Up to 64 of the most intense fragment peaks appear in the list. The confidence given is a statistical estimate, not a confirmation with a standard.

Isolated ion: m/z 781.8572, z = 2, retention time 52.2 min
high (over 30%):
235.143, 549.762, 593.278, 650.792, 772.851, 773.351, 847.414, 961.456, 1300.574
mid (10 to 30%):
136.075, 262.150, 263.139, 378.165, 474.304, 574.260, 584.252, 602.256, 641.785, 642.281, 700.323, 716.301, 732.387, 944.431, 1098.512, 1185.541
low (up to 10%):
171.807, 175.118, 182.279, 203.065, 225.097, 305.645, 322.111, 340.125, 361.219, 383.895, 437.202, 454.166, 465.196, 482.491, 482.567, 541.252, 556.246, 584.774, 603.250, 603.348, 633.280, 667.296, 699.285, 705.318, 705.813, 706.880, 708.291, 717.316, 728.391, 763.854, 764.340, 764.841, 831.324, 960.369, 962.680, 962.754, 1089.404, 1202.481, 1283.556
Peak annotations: imm Y (136.075), y(1) (175.118), internal DS (203.065), internal SH (225.097), a(2) (235.143), y(2) (262.150), b(2) (263.139), internal DSH-H2O (322.111), internal DSH (340.125), y(3) (361.219), b(3) (378.165), a(4) (437.202), internal DSHN (454.166), b(4) (465.196), y(4) (474.304), y(9)-NH3²⁺ (541.252), y(9)²⁺ (549.762), a(5) (574.260), y(10)²⁺ (593.278), b(5) (602.256), y(5) (603.348), y(11)-H2O²⁺ (641.785), b(11)-H2O²⁺ (642.281), y(11)²⁺ (650.792), y(12)²⁺ (700.323), b(6) (716.301), y(6) (732.387), precursor-H2O²⁺ (772.851), precursor-H2O²⁺ 13C (773.351), b(7) (831.324), y(7) (847.414), y(8)-NH3 (944.431), b(8) (960.369), y(8) (961.456), b(9) (1089.404), y(9) (1098.512), y(10) (1185.541), b(11)-H2O (1283.556), y(11) (1300.574)
Ranked matches:
#1 YVDSHNDEELVSR | almost certain, 99%
Modifications: none
Precursor error: -0.7 ppm
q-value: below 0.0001
Protein: leucine--tRNA ligase (CLOSTASPAR_03312, C0D223)
Organism: [Clostridium] asparagiforme
Neutral mass: 1561.700 Da

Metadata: Experimental condition: material: cell lysate; treatment: vehicle (DMSO); time: 4 h. Digestion protease: trypsin. Measurements were performed with Orbitrap Fusion as the instrument.